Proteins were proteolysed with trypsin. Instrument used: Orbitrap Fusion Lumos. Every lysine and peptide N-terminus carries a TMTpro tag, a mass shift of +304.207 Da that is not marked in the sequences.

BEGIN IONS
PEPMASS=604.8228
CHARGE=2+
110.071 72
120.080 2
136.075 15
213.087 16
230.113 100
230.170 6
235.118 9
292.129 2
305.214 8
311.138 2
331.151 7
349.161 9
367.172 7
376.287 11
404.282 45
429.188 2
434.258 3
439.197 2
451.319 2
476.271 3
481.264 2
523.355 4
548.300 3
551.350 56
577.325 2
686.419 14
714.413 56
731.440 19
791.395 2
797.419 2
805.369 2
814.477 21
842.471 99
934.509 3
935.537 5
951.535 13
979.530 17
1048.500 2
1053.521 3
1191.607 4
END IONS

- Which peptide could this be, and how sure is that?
  - VFYQHPN, highly likely

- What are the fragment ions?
  - immonium H, 110.07
- immonium F, 120.08
- immonium Y, 136.08
- y2-NH3, 213.09
- y2, 230.11
- int(HP), 235.12
- int(YQ), 292.13
- whole tag, 305.21
- int(FY), 311.14
- y3-H2O, 349.16
- y3, 367.17
- a1, 376.29
- b1, 404.28
- int(YQH), 429.19
- int(FYQ), 439.20
- b5-H2O²⁺, 481.26
- a2, 523.36
- b2, 551.35
- a3, 686.42
- b3, 714.41
- a4, 814.48
- b4, 842.47
- a5, 951.54
- b5, 979.53

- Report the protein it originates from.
  Ryanodine receptor 1 (Ryr1, E9PZQ0), residues 2191 to 2197; the same sequence is also encoded elsewhere (other genes: 2).

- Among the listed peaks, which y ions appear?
  y2 and y3.

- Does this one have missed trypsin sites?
  None.